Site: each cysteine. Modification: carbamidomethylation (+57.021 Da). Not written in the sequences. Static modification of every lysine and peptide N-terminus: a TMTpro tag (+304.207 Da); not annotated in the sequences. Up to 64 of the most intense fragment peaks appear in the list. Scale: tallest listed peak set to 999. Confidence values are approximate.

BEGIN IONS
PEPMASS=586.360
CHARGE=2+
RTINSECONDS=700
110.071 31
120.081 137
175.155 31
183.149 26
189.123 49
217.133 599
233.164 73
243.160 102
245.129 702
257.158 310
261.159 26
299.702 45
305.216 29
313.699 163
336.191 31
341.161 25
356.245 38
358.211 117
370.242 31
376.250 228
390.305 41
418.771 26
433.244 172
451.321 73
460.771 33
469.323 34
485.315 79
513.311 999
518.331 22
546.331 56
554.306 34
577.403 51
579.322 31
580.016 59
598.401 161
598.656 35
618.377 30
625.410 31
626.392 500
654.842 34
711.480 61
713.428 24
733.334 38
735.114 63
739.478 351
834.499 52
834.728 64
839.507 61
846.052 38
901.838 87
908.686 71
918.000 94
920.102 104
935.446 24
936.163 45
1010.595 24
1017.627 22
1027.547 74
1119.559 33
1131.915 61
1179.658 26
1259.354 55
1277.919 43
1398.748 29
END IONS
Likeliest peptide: AHIIPFLG
Conf.: 99%
Runners-up: none in contention
Share of listed intensity explained: 65%
Bond coverage: 6 of 7
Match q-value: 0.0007
Neutral mass: 1170.705 Da
Annotation: 189.123: y2, 336.191: y3, 433.244: y4, 546.331: y5, 376.250: b1, 513.311: b2, 626.392: b3, 739.478: b4, 370.242: b4^2, 418.771: b5^2, 485.315: a2, 598.401: a3, 711.480: a4, 217.133: internal-PF-28, 233.164: internal-FL-28, 245.129: internal-PF, 261.159: internal-FL, 358.211: internal-IPF, 110.071: imm. H, 120.081: imm. F, 305.216: tag ion

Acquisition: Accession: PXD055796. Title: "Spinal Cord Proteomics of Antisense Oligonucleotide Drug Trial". The sample material stems from Homo sapiens. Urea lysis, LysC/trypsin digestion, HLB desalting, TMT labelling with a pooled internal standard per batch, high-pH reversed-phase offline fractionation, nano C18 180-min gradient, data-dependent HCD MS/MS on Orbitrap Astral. Enzymatic digestion was performed using trypsin. Run on Orbitrap Astral, fragmented with HCD.